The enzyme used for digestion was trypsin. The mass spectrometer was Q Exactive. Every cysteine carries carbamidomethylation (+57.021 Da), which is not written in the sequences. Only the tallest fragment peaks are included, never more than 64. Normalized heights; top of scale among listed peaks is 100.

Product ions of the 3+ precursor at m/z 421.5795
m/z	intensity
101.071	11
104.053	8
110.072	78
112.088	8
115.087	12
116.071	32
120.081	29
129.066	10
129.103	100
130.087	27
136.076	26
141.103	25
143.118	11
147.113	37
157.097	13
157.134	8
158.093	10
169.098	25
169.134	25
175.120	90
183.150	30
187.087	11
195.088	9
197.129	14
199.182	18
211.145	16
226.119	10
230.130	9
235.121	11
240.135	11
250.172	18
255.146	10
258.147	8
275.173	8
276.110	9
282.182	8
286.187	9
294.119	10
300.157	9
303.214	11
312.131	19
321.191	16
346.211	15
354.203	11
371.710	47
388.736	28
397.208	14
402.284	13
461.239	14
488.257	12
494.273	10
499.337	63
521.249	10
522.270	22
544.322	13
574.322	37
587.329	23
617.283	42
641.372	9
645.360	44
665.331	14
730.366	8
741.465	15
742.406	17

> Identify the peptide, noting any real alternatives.
SSHPIE[Methyl]VPVKR (high, 90%)

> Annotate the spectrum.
{"imm. H": 110.072, "imm. R-NH3": 112.088, "y1-NH3": 158.093, "y1": 175.120, "y4 2+": 250.172, "y2-NH3": 286.187, "b3-H2O": 294.119, "y2": 303.214, "b3": 312.131, "PIE[Methyl] internal": 354.203, "y3": 402.284, "a5": 494.273, "y4": 499.337, "b5": 522.270, "b6": 665.331, "y6": 741.465}

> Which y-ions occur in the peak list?
y1, y2, y3, y4 and y6.

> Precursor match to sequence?
Theoretical m/z 421.5787; mass error +1.9 ppm.